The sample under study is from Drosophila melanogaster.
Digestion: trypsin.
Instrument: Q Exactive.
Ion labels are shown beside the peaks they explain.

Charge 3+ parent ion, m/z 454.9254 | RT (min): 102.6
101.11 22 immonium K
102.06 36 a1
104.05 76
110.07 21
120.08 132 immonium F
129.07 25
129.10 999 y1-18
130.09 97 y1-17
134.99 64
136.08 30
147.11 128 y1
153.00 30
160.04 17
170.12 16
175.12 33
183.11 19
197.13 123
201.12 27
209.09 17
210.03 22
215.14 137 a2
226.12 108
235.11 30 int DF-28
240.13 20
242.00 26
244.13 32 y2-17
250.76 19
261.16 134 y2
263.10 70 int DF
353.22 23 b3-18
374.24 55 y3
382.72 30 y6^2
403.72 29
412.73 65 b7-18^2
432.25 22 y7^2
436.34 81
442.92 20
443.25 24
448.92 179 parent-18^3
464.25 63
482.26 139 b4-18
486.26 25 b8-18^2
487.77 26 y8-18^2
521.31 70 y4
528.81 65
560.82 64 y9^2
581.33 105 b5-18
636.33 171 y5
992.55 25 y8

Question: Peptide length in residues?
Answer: A total of 11 residues.

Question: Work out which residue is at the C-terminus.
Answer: It is lysine (K).

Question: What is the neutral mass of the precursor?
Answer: 1361.754 Da; that is (m/z − 1.00728) times 3.

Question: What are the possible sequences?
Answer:
  EIKEVKDFLNK: firm

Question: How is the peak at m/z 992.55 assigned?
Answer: The identity of the m/z 992.55 peak is y8: the last 8 residues (EVKDFLNK), charge 1+.

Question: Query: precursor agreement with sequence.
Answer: A theoretical m/z of 454.9258 puts the error at -0.8 ppm.

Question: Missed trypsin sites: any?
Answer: 2; cleavage was missed after K3 and K6.

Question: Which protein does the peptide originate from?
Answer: Large ribosomal subunit protein eL38 (RpL38, Q9W5N2), residues 4 to 14.